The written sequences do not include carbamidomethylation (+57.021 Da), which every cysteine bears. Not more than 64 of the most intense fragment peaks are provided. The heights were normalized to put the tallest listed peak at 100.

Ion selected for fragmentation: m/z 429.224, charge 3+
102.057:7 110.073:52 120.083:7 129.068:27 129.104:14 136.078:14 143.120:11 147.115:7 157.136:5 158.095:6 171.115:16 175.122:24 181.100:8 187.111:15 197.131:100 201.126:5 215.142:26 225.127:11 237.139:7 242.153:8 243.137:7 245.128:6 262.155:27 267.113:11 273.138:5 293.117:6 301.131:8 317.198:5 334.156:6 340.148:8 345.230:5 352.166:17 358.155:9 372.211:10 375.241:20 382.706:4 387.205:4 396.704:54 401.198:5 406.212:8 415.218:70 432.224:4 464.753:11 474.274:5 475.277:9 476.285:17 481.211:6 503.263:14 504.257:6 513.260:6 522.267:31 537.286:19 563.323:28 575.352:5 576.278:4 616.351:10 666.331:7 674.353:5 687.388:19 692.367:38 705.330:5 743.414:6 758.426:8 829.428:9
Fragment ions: 175.122 [y(1) +R], 262.155 [y(2) +S], 375.241 [y(3) +I], 476.285 [y(4) +T], 563.323 [y(5) +S], 692.367 [y(6) +E], 829.428 [y(7) +H], 415.218 [y(7)^2], 464.753 [y(8)^2 +V], 522.267 [y(9)^2 +D], 243.137 [b(2) +EI], 158.095 [y(1)-NH3], 245.128 [y(2)-NH3], 674.353 [y(6)-H2O], 406.212 [y(7)-H2O^2], 513.260 [y(9)-H2O^2], 225.127 [b(2)-H2O], 705.330 [b(6)-H2O], 102.057 [a(1)], 215.142 [a(2)], 201.126 [int(IS)], 237.139 [int(VH)], 267.113 [int(HE)], 352.166 [int(DVH)], 481.211 [int(DVHE)], 110.073 [imm. H]
Sequences that fit:
1) EIDVHESTISR | very strong, 99%
Modifications: none; Chemical formula: C53H88N16O21; Calculated mass: 1284.6310 Da; Backbone bonds with an ion: 9 of 10; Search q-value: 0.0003; Protein match: RNA polymerase sigma-54 factor (rpoN, A0A1D2LU76); Species: Brochothrix thermosphacta; Neutral mass: 1284.650 Da

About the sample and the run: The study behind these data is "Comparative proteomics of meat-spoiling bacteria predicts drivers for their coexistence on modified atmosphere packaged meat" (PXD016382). Recorded for this sample: material: bacterial cells; medium: meat simulation medium; time: exponential growth phase. Cleavage enzyme: trypsin. Mass spectrometer Q Exactive HF-X, fragmentation HCD.